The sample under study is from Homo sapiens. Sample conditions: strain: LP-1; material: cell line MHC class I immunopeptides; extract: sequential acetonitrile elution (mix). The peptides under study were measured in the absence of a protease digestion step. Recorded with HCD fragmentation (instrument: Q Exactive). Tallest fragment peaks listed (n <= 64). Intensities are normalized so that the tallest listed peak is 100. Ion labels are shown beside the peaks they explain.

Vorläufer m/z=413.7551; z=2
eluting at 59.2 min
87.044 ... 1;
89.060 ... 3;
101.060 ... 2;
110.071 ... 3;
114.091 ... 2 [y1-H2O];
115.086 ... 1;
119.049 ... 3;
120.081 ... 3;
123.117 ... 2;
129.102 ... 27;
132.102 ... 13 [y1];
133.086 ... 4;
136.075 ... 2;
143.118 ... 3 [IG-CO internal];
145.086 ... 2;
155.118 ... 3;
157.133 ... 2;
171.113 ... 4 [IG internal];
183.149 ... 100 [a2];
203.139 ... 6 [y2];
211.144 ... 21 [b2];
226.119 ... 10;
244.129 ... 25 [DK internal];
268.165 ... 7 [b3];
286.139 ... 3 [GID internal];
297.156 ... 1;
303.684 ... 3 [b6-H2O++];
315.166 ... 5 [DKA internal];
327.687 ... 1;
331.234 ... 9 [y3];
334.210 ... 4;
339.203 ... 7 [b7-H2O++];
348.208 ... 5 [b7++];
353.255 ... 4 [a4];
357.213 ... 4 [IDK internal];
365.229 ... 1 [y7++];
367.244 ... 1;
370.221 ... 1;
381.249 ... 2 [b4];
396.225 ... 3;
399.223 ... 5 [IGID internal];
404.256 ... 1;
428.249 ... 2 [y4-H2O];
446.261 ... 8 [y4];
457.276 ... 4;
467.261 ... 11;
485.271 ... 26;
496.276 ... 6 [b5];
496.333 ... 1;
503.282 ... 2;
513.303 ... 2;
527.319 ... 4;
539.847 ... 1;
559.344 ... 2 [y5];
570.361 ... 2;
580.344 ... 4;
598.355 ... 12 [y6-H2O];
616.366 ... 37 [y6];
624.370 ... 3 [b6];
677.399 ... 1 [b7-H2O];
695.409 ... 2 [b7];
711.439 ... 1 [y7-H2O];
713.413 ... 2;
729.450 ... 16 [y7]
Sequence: PIGIDKAL
Conf.: 99%
Other contenders: none close
Modified residues: none
Monoisotopic mass: 825.4960 Da
Precursor error: -0.4 ppm
Bonds covered: 7 of 7
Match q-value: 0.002
Source protein: Peptidyl-prolyl cis-trans isomerase FKBP5 (FKBP5, Q13451)
Position in protein: 199-206
Taxon: Homo sapiens
Precursor neutral mass: 825.496 Da
Order not shown by the fragments: none